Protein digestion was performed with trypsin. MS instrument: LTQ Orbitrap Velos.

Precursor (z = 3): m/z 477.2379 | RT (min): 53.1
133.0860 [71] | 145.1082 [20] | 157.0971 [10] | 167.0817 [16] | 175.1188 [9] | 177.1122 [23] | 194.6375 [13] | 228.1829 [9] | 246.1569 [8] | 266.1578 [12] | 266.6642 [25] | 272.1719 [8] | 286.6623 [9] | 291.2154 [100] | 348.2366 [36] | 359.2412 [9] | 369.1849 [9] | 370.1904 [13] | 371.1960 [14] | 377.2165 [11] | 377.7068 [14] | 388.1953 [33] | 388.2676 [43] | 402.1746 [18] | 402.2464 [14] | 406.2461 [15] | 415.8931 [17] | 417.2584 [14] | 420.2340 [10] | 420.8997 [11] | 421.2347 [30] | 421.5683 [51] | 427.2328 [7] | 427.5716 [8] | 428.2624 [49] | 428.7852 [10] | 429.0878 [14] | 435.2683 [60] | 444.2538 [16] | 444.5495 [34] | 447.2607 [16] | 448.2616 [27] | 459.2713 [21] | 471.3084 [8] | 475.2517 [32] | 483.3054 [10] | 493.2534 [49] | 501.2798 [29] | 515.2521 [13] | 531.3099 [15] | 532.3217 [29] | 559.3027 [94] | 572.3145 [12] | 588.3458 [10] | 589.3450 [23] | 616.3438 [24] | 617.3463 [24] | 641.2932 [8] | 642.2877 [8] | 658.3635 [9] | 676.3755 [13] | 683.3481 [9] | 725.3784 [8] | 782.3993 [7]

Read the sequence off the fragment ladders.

Precursor m/z = 477.2379, charge = 3+, neutral mass = 1428.692 Da.

The y ladder begins at 19.018 (water plus a proton) and is read from the C-terminus:
y1 291.2154: +272.1976 = K(+144.10)
y2 348.2366: +57.0212 = G
y3 435.2683: +87.0317 = S
y4 532.3217: +97.0534 = P
y5 589.3450: +57.0233 = G
y6 676.3755: +87.0305 = S
From: last y ion; to: whole peptide (MH+); difference: 753.32 = residues not identified by this step

b series, N-terminal residue first, counted from a proton (1.007):
b1 246.1569: +245.1496 = T with the terminal +144.10
b2 359.2412: +113.0843 = L/I

Between the cleavages of b 359.2412 and y 676.3755, by the precursor mass: 395.09 = residues not identified by this step

These steps get as far as (+144.10)-TL<gap 395.09>SGPSGK(+144.10), leaving the gaps open. L is written for L/I.

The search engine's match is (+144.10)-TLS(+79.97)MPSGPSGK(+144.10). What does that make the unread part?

- S(+79.97)MP: calculated 395.092, observed 395.09
The whole peptide comes to 1428.693 Da, against 1428.692 measured.

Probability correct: 99%
Peak assignments:
- 291.2154: y1 +K(+144.10)
- 348.2366: y2 +G
- 435.2683: y3 +S
- 532.3217: y4 +P
- 266.6642: y4++
- 589.3450: y5 +G
- 676.3755: y6 +S
- 246.1569: b1 +(+144.10)-T
- 359.2412: b2 +L
- 417.2584: y3-H2O
- 572.3145: y5-NH3
- 286.6623: y5-NH3++
- 658.3635: y6-H2O
- 428.2624: b3-H3PO4
- 559.3027: b4-H3PO4
- 145.1082: whole tag